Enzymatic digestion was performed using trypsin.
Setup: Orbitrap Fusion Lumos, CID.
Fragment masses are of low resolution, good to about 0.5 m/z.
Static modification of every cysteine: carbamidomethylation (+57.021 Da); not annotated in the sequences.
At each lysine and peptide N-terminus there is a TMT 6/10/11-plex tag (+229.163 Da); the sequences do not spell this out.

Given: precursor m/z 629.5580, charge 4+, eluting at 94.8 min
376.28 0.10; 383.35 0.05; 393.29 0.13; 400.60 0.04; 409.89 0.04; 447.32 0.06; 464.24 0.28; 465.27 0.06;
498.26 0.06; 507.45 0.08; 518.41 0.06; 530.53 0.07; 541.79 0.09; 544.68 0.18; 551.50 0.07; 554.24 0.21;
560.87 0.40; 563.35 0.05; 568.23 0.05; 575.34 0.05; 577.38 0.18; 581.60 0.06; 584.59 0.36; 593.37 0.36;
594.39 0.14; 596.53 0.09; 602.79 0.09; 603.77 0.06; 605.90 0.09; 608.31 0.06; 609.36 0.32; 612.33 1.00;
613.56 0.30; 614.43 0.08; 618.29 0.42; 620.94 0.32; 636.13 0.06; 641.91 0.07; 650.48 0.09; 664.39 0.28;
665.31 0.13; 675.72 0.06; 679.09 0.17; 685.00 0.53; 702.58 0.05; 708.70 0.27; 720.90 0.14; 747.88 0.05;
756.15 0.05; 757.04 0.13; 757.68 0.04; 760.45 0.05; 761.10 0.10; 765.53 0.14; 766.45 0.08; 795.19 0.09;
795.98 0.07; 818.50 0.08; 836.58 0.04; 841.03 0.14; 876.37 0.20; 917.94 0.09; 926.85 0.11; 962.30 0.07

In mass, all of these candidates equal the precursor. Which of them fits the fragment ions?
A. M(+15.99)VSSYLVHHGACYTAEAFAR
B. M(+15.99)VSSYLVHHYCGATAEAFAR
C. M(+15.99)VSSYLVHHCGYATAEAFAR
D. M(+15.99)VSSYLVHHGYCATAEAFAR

Answer D: M(+15.99)VSSYLVHHGYCATAEAFAR. Ion types: b and y; matched: 24 for A, 26 for B, 24 for C and 28 for D.

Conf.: very strong
Annotated peaks: y3-17 (376.28), y7^2+ (383.35), y3 (393.29), y4-17 (447.32), y4 (464.24), y4 M+1 (465.27), b12^3+ (560.87), b3 (563.35), y5-18 (575.34), b13^3+ (584.59), y5 (593.37), y5 M+1 (594.39), b14^3+ (618.29), b4 or b9^2+ (650.48), y6 (664.39), y6 M+1 (665.31), b10^2+ (679.09), b16^3+ (685.00), b11^2+ (760.45), y7 (765.53), y7 M+1 (766.45), y8-18 (818.50), y8 (836.58)